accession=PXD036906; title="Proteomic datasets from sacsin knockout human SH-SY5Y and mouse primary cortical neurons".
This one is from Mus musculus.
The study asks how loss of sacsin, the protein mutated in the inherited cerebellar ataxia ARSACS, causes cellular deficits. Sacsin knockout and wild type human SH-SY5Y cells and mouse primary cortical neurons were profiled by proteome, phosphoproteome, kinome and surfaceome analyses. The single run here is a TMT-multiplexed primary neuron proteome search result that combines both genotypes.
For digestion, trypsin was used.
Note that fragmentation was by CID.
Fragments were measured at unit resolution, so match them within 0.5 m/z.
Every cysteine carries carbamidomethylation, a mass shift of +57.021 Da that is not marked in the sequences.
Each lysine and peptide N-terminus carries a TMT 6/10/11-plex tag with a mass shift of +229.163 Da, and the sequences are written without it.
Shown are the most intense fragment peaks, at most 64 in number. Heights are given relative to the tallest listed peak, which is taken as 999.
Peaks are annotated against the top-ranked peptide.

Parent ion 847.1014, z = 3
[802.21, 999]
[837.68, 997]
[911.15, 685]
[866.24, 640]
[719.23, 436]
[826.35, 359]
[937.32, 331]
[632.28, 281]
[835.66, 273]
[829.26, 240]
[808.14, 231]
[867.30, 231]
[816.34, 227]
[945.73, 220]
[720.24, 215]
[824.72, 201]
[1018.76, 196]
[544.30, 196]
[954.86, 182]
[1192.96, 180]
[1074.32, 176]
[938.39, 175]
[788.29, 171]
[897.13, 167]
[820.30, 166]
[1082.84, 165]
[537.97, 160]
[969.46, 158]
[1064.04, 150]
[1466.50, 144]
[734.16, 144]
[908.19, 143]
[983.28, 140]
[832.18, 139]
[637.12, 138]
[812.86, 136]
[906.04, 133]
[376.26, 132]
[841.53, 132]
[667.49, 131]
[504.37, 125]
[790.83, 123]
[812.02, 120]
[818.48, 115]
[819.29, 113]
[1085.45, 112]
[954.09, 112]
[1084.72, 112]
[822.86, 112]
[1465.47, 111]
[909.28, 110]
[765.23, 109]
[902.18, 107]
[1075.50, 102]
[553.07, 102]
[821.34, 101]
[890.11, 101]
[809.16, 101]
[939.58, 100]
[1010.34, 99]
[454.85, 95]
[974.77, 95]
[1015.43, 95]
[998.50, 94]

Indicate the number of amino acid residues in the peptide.
It contains 18 residues.

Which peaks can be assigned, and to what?
mz,ion
376.26,y1 +K
632.28,y4 +GAQ
719.23,y5 +S
866.24,y6 +F
937.32,y7 +A
1074.32,y8 +H
816.34,y12 2+
908.19,b6
1465.47,b10
802.21,b11 2+ +H
837.68,b12 2+ +A
911.15,b13 2+ +F
983.28,b15 2+ +SG
1018.76,b16 2+ +A
1082.84,b17 2+ +Q
720.24,y5 iso1
867.30,y6 iso1
938.39,y7 iso1
1075.50,y8 iso1

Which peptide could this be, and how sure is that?
AIMTYVSCFYHAFSGAQK
Confidence: 0.99
Next best: none close

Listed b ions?
b6, b10, b11, b12, b13, b15, b16 and b17.